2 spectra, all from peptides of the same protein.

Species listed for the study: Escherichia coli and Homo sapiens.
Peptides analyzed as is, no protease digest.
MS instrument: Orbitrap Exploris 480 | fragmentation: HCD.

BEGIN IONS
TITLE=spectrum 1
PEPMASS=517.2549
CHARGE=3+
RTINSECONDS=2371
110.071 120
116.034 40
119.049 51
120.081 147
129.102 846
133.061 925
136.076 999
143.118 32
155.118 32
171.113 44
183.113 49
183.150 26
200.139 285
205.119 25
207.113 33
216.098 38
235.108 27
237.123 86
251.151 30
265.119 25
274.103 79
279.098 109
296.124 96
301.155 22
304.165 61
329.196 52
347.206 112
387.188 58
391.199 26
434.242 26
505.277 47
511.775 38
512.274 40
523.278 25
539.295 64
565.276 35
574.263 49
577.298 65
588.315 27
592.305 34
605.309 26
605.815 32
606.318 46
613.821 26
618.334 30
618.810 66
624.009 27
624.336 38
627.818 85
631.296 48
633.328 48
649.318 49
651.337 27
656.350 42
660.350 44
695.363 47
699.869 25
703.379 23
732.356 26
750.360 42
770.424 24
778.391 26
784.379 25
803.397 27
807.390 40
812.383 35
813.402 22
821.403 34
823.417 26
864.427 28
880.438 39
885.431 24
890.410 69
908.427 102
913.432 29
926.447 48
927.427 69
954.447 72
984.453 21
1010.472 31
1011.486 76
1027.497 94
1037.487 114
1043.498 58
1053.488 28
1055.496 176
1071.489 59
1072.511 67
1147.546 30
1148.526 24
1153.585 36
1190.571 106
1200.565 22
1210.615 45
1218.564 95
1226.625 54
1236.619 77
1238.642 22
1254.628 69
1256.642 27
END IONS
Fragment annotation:
* 133.061 = y1
* 296.124 = y2
* 200.139 = b2
* 347.206 = b3
* 434.242 = b4
* 505.277 = b5
* 606.318 = b6
* 703.379 = b7
* 511.775 = b9^2
* 1153.585 = b10
* 577.298 = b10^2
* 1254.628 = b11
* 627.818 = b11^2
* 116.034 = y1-NH3
* 279.098 = y2-NH3
* 183.113 = b2-NH3
* 329.196 = b3-H2O
* 588.315 = b6-H2O
* 1236.619 = b11-H2O
* 618.810 = b11-H2O^2
* 207.113 = int(FS-CO)
* 235.108 = int(FS)
* 237.123 = int(TY-CO)
* 265.119 = int(TY)
* 120.081 = imm. F
* 136.076 = imm. Y
* 512.274 = b9^2+i
Assignment: AKFSATPRYMTYN, firm

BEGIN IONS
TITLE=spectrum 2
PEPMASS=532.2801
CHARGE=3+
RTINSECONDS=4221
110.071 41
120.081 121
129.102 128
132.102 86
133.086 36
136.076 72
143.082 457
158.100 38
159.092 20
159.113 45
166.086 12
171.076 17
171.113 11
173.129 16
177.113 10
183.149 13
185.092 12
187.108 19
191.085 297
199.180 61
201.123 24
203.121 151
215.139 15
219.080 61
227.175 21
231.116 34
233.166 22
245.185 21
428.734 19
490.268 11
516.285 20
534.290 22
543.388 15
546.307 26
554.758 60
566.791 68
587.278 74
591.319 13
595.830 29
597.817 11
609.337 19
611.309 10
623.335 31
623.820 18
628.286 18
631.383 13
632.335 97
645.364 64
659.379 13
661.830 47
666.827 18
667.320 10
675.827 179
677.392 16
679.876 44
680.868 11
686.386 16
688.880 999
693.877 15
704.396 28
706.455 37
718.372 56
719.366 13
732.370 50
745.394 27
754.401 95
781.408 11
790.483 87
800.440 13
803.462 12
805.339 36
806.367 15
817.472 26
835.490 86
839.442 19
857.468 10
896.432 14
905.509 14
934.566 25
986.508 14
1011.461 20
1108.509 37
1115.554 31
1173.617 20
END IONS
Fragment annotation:
* 132.102 = y1
* 245.185 = y2
* 677.392 = y5
* 790.483 = y6
* 905.509 = y7
* 595.830 = y9^2
* 645.364 = y10^2
* 688.880 = y11^2
* 754.401 = y12^2
* 219.080 = b2
* 611.309 = b10^2
* 675.827 = b11^2
* 732.370 = b12^2
* 227.175 = y2-H2O
* 1173.617 = y9-NH3
* 679.876 = y11-H2O^2
* 745.394 = y12-H2O^2
* 666.827 = b11-H2O^2
* 667.320 = b11-NH3^2
* 191.085 = a2
* 159.113 = int(SV-CO)
* 187.108 = int(SV)
* 546.307 = int(IRFE)
* 120.081 = imm. F
Assignment: SMSVERDIRFELL, firm

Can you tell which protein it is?
26S proteasome regulatory subunit 7 (PSMC2, P35998, Homo sapiens).

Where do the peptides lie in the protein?
SMSVERDIRFELL (361-373), AKFSATPRYMTYN (421-433).

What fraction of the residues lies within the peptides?
They cover 26 of 433 residues (6%).